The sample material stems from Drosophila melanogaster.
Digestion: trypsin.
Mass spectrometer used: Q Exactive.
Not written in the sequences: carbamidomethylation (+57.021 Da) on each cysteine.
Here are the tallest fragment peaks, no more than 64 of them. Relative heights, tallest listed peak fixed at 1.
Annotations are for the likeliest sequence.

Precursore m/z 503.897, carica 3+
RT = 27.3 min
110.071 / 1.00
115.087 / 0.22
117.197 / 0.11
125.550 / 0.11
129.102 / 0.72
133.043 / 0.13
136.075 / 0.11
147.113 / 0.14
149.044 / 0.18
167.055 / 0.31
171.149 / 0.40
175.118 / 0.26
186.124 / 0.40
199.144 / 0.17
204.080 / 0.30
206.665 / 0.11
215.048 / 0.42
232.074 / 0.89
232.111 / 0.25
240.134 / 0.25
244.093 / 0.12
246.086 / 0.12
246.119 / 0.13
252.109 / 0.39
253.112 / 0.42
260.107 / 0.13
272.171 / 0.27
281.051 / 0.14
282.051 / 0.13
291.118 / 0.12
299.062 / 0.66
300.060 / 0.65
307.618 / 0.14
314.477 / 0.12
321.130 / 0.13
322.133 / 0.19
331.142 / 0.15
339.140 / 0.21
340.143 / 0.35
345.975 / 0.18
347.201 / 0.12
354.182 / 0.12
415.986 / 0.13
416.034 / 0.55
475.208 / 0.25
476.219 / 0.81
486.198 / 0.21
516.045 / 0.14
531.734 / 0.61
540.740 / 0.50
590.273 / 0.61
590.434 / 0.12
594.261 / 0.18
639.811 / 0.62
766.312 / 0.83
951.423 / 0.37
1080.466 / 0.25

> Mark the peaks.
175.118 is y1 +R | 347.201 is y3 +TA | 594.261 is y5 +CS | 766.312 is y7 +GD | 951.423 is y9 +GK | 476.219 is y9^2+ | 1080.466 is y10 +E | 540.740 is y10^2+ | 590.273 is y11^2+ +V | 639.811 is y12^2+ +V | 232.074 is b2 +AC | 331.142 is b3 +V | 531.734 is y10-18^2+ | 204.080 is a2 | 133.043 is imm C(cam)

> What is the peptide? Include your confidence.
ACVVEGKGDCSTAR
Certainty: firm, 99%
Next best: n/a

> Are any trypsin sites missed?
The missed-cleavage count is 1, with no cut after K7.

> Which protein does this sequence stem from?
GH15296p (Scp1, Q8MSI2), residues 37 to 50.

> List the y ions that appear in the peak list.
y1, y3, y5, y7, y9, y10, y11 and y12.